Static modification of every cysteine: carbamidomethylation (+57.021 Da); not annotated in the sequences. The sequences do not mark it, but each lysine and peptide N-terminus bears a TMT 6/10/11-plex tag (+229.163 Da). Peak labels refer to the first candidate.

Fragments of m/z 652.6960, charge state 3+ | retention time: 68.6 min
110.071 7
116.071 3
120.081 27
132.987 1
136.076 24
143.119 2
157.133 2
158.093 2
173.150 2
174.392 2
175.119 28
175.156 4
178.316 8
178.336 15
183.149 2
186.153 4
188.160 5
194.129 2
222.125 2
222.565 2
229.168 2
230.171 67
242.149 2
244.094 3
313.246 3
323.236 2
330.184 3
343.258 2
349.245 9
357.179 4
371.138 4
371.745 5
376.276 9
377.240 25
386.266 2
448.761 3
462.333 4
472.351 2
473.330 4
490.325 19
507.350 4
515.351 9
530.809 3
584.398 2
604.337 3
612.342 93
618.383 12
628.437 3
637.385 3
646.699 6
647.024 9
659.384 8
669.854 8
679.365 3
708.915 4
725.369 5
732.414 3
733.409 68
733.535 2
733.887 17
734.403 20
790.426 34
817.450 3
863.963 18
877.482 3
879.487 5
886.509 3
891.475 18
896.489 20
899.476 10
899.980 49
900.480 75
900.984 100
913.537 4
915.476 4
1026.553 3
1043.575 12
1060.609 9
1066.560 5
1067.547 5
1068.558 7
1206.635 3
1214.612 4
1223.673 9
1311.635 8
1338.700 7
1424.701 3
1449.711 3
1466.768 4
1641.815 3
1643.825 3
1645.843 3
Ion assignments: 175.12 -> y1 +R, 323.24 -> y3²⁺ +LK, 913.54 -> y6 +D(-h2o)GN, 1060.61 -> y7 +F, 530.81 -> y7²⁺, 1223.67 -> y8 +Y, 612.34 -> y8²⁺, 1338.70 -> y9 +D, 669.85 -> y9²⁺, 1466.77 -> y10 +Q, 733.89 -> y10²⁺, 790.43 -> y11²⁺ +L, 377.24 -> b1 +F, 490.33 -> b2 +L, 618.38 -> b3 +Q, 733.41 -> b4 +D, 1311.64 -> b9, 1424.70 -> b10 +L, 891.48 -> b11²⁺ +K, 158.09 -> y1-NH3, 515.35 -> y2-NH3, 628.44 -> y3-NH3, 371.75 -> y4-NH3²⁺, 448.76 -> y6-NH3²⁺, 1043.58 -> y7-NH3, 1206.64 -> y8-NH3, 725.37 -> y10-NH3²⁺, 349.25 -> a1, 462.33 -> a2, 646.70 -> precursor-H2O³⁺, 647.02 -> precursor-NH3³⁺, 242.15 -> internal LQ, 244.09 -> internal QD, 357.18 -> internal LQD, 120.08 -> immonium F, 136.08 -> immonium Y, 230.17 -> intact tag
Top hit: FLQDYFD(-h2o)GNLKR, high
PTMs: dehydration on D7
Molecular formula: C86[13C]8H140N20[15N]2O23
Theoretical neutral mass: 1955.0671 Da
Error: -0.5 ppm
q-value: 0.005
Protein: Protein disulfide-isomerase A3 (PDIA3, P30101)
Neutral mass: 1955.066 Da

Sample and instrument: Sample species: Homo sapiens. The enzyme used for digestion was trypsin. The spectra come from Orbitrap Fusion Lumos, and fragmentation was by HCD.